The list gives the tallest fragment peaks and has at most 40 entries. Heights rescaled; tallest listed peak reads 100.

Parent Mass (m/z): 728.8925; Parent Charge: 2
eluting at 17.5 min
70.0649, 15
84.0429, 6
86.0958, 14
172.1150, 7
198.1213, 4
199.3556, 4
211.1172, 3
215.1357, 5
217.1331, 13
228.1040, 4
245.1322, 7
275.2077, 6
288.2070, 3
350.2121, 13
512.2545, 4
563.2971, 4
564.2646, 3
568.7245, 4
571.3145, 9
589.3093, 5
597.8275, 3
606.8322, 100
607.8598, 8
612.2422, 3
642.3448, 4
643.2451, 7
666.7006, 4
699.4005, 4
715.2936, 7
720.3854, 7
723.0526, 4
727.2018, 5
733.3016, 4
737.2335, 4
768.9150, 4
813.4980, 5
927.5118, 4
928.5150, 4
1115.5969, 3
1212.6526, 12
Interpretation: MIPTSDLKPGELR - 99%
Modifications: none | Chemical formula: C63H109N17O20S | Explained intensity: 67% | Bond coverage: 6 of 12 | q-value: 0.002 | Cleavage: one end was not made by the enzyme
Fragment assignments: 70.0649: imm P; 84.0429: imm E-H2O; 86.0958: imm L/I; 217.1331: a2; 245.1322: b2; 288.2070: y2; 350.2121: y6²⁺; 512.2545: b5-H2O; 571.3145: y5; 597.8275: y11-H2O²⁺; 606.8322: y11²⁺; 642.3448: internal PTSDLK; 720.3854: p-NH3²⁺; 927.5118: y8; 928.5150: y8 iso1; 1115.5969: y10; 1212.6526: y11

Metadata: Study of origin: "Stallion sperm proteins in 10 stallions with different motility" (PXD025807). Organism(s): Equus caballus. Sample details: material: spermatozoa; method: reversed-phase UHPLC, positive ESI, Q-TOF, auto MS/MS, label-free. The peptides come from proteins digested with trypsin. The fragmentation method was CID.